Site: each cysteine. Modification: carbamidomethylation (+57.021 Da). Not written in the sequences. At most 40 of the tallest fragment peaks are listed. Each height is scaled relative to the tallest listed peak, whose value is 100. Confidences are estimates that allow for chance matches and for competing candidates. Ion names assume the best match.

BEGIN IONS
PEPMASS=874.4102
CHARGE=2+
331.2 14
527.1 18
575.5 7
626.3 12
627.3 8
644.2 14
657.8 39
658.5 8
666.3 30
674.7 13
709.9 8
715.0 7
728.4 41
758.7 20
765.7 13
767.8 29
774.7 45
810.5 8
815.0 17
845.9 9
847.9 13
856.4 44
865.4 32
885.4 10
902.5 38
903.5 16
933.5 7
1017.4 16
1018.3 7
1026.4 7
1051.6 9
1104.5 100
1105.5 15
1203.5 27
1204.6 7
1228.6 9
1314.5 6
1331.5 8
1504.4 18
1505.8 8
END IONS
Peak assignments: [(1104.5, "y10"), (774.7, "y14²⁺"), (728.4, "y6"), (902.5, "y8"), (865.4, "precursor-H2O²⁺"), (666.3, "y12²⁺"), (1203.5, "y11"), (527.1, "b5-H2O"), (903.5, "y8 iso1"), (1017.4, "y9"), (1105.5, "y10 iso1"), (331.2, "y3"), (644.2, "b6"), (626.3, "b6-H2O"), (885.4, "y8-NH3"), (1331.5, "y12"), (1018.3, "y9 iso1"), (715.0, "y13-H2O²⁺"), (933.5, "b9"), (1204.6, "y11 iso1"), (1314.5, "y12-NH3")]
Candidate peptides:
1) SITDQVSDSSPYHSPK (prob. 0.99)
Formula: C74H114N20O29
Precursor error: -0.1 ppm
Cleavages seen: 9 of 15
Organism: Homo sapiens
Observed mass: 1746.806 Da
Order not shown by the fragments: S1-I2, T3-D4, P11-H13, S14-K16

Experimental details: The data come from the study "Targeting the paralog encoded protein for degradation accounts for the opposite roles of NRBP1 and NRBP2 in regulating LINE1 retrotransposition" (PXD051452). This sample is of Homo sapiens origin. The study asks how the paralogous pseudokinases NRBP1 and NRBP2 regulate LINE1 retrotransposition. Endogenous NRBP1/2 was immunoprecipitated from MCF-7 cells with an antibody recognising both proteins and compared with a normal rabbit IgG control, in three replicates, to define the interactome. Conditions of this sample: strain: MCF-7; material: cells; extract: immunoprecipitate, in-gel trypsin digest. Digestion of the proteins employed trypsin. Fragment masses are of low resolution, good to about 0.5 m/z.